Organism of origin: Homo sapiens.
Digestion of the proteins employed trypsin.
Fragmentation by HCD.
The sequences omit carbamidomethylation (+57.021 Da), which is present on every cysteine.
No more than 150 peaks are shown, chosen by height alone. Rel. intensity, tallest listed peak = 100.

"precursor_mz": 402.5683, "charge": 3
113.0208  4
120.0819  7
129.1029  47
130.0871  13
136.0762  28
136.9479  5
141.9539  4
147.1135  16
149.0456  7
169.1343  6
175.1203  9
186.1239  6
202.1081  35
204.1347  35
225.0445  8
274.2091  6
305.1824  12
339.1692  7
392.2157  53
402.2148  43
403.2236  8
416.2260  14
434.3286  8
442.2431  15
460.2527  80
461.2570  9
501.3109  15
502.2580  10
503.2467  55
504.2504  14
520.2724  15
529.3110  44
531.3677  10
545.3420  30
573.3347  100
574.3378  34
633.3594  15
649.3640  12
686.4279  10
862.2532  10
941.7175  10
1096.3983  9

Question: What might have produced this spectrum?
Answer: TRTTILQSTGK (99%)

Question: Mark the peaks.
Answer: 573.33 b5, 460.25 b4, 503.25 y5-NH3, 392.22 y4, 129.10 y1-H2O, 204.13 y2, 574.34 b5 isotope, 545.34 a5, 147.11 y1, 633.36 y6, 520.27 y5, 442.24 b4-H2O, 504.25 y5-NH3 isotope, 130.09 y1-NH3, 305.18 y3, 686.43 b6, 502.26 y5-H2O, 461.26 b4 isotope, 186.12 y2-H2O

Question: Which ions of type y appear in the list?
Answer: y1, y2, y3, y4, y5 and y6.

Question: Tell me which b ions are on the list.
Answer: b4, b5 and b6.

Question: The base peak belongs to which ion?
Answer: The peak at m/z 573.3347 comes from b5, that is, the first 5 residues (TRTTI), charge 1+.

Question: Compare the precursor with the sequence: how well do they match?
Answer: Theory gives m/z 402.5665; the error is then +4.6 ppm.